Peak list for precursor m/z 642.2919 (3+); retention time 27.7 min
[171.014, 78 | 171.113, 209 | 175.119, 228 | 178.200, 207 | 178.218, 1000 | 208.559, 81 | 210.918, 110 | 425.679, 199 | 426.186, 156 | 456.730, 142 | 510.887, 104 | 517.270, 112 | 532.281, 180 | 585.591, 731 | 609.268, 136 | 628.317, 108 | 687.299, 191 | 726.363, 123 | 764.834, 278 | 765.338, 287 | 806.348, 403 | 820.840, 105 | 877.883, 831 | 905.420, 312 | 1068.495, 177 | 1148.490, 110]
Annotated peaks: 175.12 y_1, 517.27 y_4, 806.35 y_6, 905.42 y_7, 1068.50 y_8, 764.83 y_12^2, 877.88 y_14^2, 585.59 y_14^3, 609.27 y_15^3, 171.11 b_2, 687.30 y_11-H2O^2, 820.84 y_13-NH3^2, 765.34 y_12^2 iso1
Proposed peptides:
1) VAPEHEGHYVC(cam)EVQDR (90%)
Mods: carbamidomethylation on C11
Formula: C81H121N25O28S
Monoisotopic mass: 1923.8534 Da
Mass error: +0.3 ppm
Share of listed intensity explained: 61%

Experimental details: Taxon: Macaca mulatta. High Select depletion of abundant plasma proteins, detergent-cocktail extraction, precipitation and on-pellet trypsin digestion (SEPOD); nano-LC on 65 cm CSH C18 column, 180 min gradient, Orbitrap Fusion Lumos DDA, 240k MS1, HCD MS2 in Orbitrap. Sample details: material: depleted plasma; health: cortical injury of primary motor cortex; time: 14 days after injury (before second infusion). The proteins were cleaved with trypsin. Spectra were acquired by HCD fragmentation; the instrument was Orbitrap Fusion Lumos.